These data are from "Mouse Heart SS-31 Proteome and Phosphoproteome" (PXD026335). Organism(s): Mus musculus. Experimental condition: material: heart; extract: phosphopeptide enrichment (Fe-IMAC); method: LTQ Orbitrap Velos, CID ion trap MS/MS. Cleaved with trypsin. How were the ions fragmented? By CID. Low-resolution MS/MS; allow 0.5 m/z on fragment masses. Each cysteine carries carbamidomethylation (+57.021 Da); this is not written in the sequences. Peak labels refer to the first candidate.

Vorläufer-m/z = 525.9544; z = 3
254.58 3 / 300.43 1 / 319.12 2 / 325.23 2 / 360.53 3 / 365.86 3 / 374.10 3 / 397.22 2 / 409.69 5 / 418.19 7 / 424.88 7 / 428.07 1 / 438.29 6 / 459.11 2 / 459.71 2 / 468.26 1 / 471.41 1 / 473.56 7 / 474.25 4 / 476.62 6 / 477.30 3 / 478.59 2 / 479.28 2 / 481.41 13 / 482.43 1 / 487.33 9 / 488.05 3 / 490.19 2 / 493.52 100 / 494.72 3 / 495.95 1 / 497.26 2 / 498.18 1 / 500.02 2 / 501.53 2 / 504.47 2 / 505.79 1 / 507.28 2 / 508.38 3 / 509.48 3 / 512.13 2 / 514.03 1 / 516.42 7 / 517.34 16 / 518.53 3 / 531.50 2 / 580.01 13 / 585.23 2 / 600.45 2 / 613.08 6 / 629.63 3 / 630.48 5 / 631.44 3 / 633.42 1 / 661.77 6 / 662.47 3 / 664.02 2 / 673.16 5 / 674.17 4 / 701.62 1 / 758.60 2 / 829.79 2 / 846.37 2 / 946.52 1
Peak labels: y4 418.19; y5 517.34; y6 630.48; y8 758.60; b7²⁺ 409.69; b8²⁺ 438.29; b11²⁺ 580.01; b13²⁺ 673.16; y13-H3PO4²⁺ 613.08; b4-H3PO4 479.28; b9-H3PO4²⁺ 424.88; b10-H3PO4²⁺ 481.41; precursor-H3PO4³⁺ 493.52; y5 M+1 518.53; y6 M+1 631.44
First choice: RPS[Phospho]RGLAGAIVVSGR - near certain
PTMs: phosphorylation on S3
Elemental formula: C63H115N24O21P
Calculated monoisotopic mass: 1574.8406 Da
Precursor mass error: +0.5 ppm
Matched intensity: 60%
Precursor neutral mass: 1574.841 Da
Residues whose order the peaks leave open: R1-A7, V12-S13, G14-R15